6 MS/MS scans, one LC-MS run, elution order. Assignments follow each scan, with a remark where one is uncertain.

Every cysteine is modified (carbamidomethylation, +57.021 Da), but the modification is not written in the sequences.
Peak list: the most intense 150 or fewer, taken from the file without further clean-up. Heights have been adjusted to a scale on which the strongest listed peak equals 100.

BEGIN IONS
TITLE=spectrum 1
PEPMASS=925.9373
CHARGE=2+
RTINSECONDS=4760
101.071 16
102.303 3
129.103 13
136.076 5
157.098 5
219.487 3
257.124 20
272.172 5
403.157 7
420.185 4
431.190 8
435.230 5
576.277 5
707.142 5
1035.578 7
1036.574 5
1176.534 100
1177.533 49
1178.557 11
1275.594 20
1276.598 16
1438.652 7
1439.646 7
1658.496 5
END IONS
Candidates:
  GVQQYVPEEWAEYPR 90%
Peak annotations:
m/z 101.07: imm(Q)
m/z 129.10: a2
m/z 136.08: imm(Y)
m/z 157.10: b2
m/z 257.12: internal QQ
m/z 272.17: y2
m/z 420.19: internal QQY
m/z 435.23: y3
m/z 576.28: b5
m/z 1176.53: y9
m/z 1177.53: y9 iso1
m/z 1275.59: y10
m/z 1276.60: y10 iso1
m/z 1438.65: y11
m/z 1439.65: y11 iso1

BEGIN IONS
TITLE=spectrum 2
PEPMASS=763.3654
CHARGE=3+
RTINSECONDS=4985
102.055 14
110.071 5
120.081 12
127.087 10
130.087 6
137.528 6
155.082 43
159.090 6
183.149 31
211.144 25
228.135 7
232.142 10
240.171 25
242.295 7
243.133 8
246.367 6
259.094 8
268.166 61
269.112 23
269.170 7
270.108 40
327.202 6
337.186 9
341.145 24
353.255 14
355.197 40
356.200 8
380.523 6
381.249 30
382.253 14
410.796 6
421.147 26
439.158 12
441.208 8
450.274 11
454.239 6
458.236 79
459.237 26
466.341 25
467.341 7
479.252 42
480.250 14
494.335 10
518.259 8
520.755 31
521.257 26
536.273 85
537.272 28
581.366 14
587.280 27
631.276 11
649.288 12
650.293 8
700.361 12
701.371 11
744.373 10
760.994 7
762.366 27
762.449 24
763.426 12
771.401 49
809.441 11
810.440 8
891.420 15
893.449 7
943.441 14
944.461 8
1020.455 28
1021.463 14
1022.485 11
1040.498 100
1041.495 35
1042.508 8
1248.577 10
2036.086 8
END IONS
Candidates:
  EHGDPLIEELNPGDALEPEGR at M+1 70%
  EHGDPLIEELN[Deamidated]PGDALEPEGR 20%
The 1 Da shift has two readings: isotope or deamidation.
Peak annotations for the leading candidate:
m/z 102.06: a1
m/z 110.07: imm(H)
m/z 232.14: y2
m/z 270.11: internal GDP
m/z 341.15: internal PGDA
m/z 421.15: b4-H2O
m/z 439.16: b4
m/z 441.21: y4-NH3
m/z 458.24: y4
m/z 459.24: y4 iso1
m/z 520.76: y10^2+
m/z 521.26: y10^2+ iso1
m/z 587.28: y5
m/z 631.28: b6-H2O
m/z 649.29: b6
m/z 650.29: b6 iso1
m/z 700.36: y6
m/z 744.37: b7-H2O
m/z 771.40: y7
m/z 891.42: b8
m/z 943.44: y9
m/z 1020.46: b9
m/z 1021.46: b9 iso1
m/z 1022.49: y10-H2O
m/z 1040.50: y10
m/z 1041.50: y10 iso1

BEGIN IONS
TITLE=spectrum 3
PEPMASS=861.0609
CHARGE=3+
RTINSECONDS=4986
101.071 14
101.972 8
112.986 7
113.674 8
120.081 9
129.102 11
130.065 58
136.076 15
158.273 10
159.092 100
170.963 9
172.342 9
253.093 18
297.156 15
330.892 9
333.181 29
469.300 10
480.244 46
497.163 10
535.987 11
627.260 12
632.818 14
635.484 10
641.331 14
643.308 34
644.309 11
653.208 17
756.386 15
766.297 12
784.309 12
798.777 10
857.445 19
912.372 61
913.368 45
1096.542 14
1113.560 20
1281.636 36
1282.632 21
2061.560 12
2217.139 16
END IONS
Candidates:
  DHEDSSLQWSNPAQQTLYFGEK at M+1 90%
Peak annotations:
m/z 101.07: imm(Q)
m/z 120.08: imm(F)
m/z 129.10: y1-H2O
m/z 136.08: imm(Y)
m/z 159.09: imm(W)
m/z 253.09: b2
m/z 297.16: internal PAQ
m/z 333.18: y3
m/z 480.24: y4
m/z 497.16: b4
m/z 632.82: y11-NH3^2+
m/z 641.33: y11^2+
m/z 643.31: y5
m/z 644.31: y5 iso1
m/z 653.21: b6-H2O
m/z 756.39: y6
m/z 766.30: b7-H2O
m/z 784.31: b7
m/z 857.45: y7
m/z 912.37: b8
m/z 913.37: b8 iso1
m/z 1096.54: y9-NH3
m/z 1113.56: y9
m/z 1281.64: y11
m/z 1282.63: y11 iso1

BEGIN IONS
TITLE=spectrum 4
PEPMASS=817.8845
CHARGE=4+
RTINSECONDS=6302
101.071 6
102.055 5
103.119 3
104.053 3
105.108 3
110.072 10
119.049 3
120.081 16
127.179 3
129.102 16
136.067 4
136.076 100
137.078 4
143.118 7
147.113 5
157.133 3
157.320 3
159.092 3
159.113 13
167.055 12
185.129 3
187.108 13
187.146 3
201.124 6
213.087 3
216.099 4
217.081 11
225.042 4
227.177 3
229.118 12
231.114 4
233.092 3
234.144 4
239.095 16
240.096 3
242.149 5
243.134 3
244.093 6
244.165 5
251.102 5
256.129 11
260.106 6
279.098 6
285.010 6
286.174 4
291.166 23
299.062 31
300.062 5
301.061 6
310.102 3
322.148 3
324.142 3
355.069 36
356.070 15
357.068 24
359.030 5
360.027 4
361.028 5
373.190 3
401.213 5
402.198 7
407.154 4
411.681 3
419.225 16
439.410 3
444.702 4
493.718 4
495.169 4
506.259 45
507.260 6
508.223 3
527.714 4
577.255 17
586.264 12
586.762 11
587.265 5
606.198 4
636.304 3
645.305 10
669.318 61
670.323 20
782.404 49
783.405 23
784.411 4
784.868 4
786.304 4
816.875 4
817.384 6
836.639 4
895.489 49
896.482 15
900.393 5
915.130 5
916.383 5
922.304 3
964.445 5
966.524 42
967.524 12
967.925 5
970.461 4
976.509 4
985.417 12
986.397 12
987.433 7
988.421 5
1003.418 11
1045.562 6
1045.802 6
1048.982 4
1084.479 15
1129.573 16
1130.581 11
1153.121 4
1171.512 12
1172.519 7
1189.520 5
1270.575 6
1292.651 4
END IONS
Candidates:
  SPHWGSTYSVSVVETDYDQYALLYSQGSK at M+1 90%
Peak annotations:
m/z 101.07: imm(Q)
m/z 102.06: imm(E)
m/z 110.07: imm(H)
m/z 129.10: y1-H2O
m/z 136.08: imm(Y)
m/z 137.08: imm(Y) iso1
m/z 147.11: y1
m/z 157.13: internal AL-CO
m/z 159.09: imm(W)
m/z 159.11: internal SV-CO
m/z 185.13: internal AL
m/z 187.11: internal SV
m/z 201.12: internal VE-CO
m/z 216.10: internal SQ
m/z 217.08: internal TD
m/z 229.12: internal VE
m/z 233.09: internal YS-H2O
m/z 234.14: y2
m/z 244.09: internal DQ
m/z 251.10: internal YS
m/z 279.10: internal DY
m/z 286.17: internal VSV
m/z 291.17: y3
m/z 322.15: b3
m/z 324.14: internal HW
m/z 401.21: y4-H2O
m/z 402.20: y4-NH3
m/z 407.15: internal YDQ
m/z 419.23: y4
m/z 495.17: internal TDYD
m/z 506.26: y5
m/z 507.26: y5 iso1
m/z 508.22: b4
m/z 586.26: b11-H2O^2+
m/z 586.76: b11-H2O^2+ iso1
m/z 587.27: b11-H2O^2+ iso2
m/z 669.32: y6
m/z 670.32: y6 iso1
m/z 782.40: y7
m/z 783.41: y7 iso1
m/z 784.41: y7 iso2
m/z 895.49: y8
m/z 916.38: b8
m/z 966.52: y9
m/z 967.52: y9 iso1
m/z 985.42: b9-H2O
m/z 1003.42: b9
m/z 1084.48: b10-H2O
m/z 1129.57: y10
m/z 1130.58: y10 iso1
m/z 1171.51: b11-H2O
m/z 1172.52: b11-H2O iso1
m/z 1189.52: b11
m/z 1270.58: b12-H2O

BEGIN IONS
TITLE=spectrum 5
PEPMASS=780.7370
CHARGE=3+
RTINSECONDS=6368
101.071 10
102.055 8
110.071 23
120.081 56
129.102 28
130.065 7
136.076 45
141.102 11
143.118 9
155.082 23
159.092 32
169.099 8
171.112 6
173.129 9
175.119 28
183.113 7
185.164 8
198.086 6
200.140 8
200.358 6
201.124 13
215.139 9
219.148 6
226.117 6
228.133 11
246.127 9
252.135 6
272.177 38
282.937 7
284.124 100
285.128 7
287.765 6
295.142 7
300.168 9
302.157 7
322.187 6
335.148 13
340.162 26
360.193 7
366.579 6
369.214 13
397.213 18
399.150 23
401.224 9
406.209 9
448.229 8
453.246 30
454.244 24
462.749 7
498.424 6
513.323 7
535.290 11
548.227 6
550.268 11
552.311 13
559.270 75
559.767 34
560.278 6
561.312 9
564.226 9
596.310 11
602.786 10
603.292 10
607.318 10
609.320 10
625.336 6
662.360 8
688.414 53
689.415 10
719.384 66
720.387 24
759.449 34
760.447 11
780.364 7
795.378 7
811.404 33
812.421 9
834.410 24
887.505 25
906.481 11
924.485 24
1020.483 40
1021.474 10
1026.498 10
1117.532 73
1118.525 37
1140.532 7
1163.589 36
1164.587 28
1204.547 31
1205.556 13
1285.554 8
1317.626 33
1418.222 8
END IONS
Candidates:
  WITAPQNLVLSPGEDGTLICR 99%
Peak annotations:
m/z 101.07: imm(Q)
m/z 102.06: imm(E)
m/z 155.08: internal PG
m/z 159.09: imm(W)
m/z 173.13: internal LS-CO
m/z 175.12: y1
m/z 183.11: internal LS-H2O
m/z 201.12: internal LS
m/z 215.14: internal IT
m/z 226.12: internal PQ
m/z 228.13: internal NL
m/z 272.18: a2
m/z 284.12: internal PGE
m/z 285.13: internal PGE iso1
m/z 300.17: b2
m/z 335.15: y2
m/z 340.16: internal PQN
m/z 360.19: y6^2+
m/z 399.15: internal PGED
m/z 401.22: b3
m/z 448.23: y3
m/z 453.25: internal PQNL
m/z 454.24: b4-H2O
m/z 550.27: y10-H2O^2+
m/z 552.31: internal PQNLV
m/z 559.27: y10^2+
m/z 559.77: y10^2+ iso1
m/z 561.31: y4
m/z 602.79: y11^2+
m/z 603.29: y11^2+ iso1
m/z 662.36: y5
m/z 719.38: y6
m/z 720.39: y6 iso1
m/z 811.40: b7
m/z 834.41: y7
m/z 906.48: b8-H2O
m/z 924.49: b8
m/z 1020.48: y9
m/z 1117.53: y10
m/z 1118.53: y10 iso1
m/z 1204.55: y11
m/z 1205.56: y11 iso1
m/z 1317.63: y12

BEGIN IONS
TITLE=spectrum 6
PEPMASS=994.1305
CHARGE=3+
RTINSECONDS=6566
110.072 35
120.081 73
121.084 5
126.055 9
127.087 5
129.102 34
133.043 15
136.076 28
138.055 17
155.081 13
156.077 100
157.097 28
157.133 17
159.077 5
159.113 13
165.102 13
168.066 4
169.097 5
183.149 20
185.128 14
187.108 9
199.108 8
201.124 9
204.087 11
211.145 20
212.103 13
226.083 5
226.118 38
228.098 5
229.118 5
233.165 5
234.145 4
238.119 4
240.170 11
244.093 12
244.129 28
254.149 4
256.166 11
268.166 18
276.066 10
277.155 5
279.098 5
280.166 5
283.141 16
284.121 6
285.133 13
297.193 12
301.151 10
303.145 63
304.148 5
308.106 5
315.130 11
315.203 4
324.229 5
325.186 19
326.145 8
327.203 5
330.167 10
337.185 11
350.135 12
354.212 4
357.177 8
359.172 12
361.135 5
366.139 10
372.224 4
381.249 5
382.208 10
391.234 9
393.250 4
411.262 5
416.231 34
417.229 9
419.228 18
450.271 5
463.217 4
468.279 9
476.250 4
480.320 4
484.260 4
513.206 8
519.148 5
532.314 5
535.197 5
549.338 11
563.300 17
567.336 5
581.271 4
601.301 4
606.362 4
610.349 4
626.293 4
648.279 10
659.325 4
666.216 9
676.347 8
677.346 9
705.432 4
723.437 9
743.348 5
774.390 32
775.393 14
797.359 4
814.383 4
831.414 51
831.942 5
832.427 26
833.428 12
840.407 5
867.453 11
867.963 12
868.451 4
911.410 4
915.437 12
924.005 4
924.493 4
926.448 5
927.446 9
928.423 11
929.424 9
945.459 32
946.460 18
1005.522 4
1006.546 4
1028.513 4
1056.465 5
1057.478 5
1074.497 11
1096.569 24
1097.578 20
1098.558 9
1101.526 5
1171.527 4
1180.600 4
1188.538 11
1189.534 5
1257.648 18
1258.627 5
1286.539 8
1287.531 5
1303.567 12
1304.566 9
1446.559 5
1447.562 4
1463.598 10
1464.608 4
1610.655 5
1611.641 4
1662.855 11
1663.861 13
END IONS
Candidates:
  GVSVGPILSSSASDIFCDNENGPNFLFH 99%
Peak annotations:
m/z 110.07: imm(H)
m/z 120.08: imm(F)
m/z 121.08: imm(F) iso1
m/z 127.09: internal GP-CO
m/z 129.10: a2
m/z 133.04: imm(C(cam))
m/z 155.08: internal GP
m/z 156.08: y1
m/z 157.10: b2
m/z 159.08: internal SA
m/z 159.11: internal VS-CO
m/z 169.10: internal VS-H2O
m/z 183.15: internal PI-CO
m/z 187.11: internal VS
m/z 201.12: internal LS
m/z 211.15: internal PI
m/z 212.10: internal PN
m/z 226.08: internal NE-H2O
m/z 226.12: b3-H2O
m/z 229.12: internal DI
m/z 244.09: internal NE
m/z 244.13: b3
m/z 254.15: internal VGP
m/z 268.17: internal GPI
m/z 276.07: internal CD
m/z 285.13: y2-H2O
m/z 303.15: y2
m/z 304.15: y2 iso1
m/z 308.11: internal FC
m/z 324.23: internal PIL
m/z 325.19: b4-H2O
m/z 359.17: internal PNF
m/z 361.14: internal SASD
m/z 381.25: internal GPIL
m/z 382.21: b5-H2O
m/z 411.26: internal PILS
m/z 416.23: y3
m/z 463.22: internal SDIF
m/z 519.15: internal CDNE
m/z 563.30: y4
m/z 610.35: b7
m/z 677.35: y5
m/z 705.43: b8-H2O
m/z 723.44: b8
m/z 774.39: y6
m/z 775.39: y6 iso1
m/z 814.38: y7-NH3
m/z 831.41: y7
m/z 928.42: y8-NH3
m/z 929.42: y8-NH3 iso1
m/z 945.46: y8
m/z 946.46: y8 iso1
m/z 1074.50: y9
m/z 1171.53: y10-NH3
m/z 1188.54: y10
m/z 1189.53: y10 iso1
m/z 1257.65: b14
m/z 1286.54: y11-NH3
m/z 1303.57: y11
m/z 1304.57: y11 iso1
m/z 1446.56: y12-NH3
m/z 1447.56: y12-NH3 iso1
m/z 1463.60: y12
m/z 1464.61: y12 iso1
m/z 1610.66: y13

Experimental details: Sample from Homo sapiens. CSF proteins reduced (DTT), alkylated (iodoacetamide), trypsin digested; nanoUPLC C18 HSS T3 column, 120 min gradient; Q Exactive DDA Top12; Progenesis label-free quantification, Mascot search. The experiment used HCD for fragmentation.